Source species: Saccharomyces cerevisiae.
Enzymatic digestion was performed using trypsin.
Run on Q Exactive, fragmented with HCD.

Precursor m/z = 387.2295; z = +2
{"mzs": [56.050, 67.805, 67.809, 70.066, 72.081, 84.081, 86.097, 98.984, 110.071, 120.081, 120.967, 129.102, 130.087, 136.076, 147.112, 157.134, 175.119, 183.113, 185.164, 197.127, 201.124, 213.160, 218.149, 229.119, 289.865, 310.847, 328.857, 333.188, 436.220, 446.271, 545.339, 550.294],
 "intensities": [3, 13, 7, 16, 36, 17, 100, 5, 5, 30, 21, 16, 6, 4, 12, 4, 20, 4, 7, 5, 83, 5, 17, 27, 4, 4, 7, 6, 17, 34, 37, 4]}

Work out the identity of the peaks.
* 72.081 = V immonium
* 86.097 = L/I immonium
* 175.119 = y1
* 185.164 = int IV-CO
* 201.124 = a2
* 213.160 = int IV
* 229.119 = b2
* 333.188 = y3
* 446.271 = y4
* 545.339 = y5

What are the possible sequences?
DIVLASR [90%]

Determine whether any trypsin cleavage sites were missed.
It has none.

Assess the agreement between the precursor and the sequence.
The error is +0.2 ppm, given a calculated m/z of 387.2294.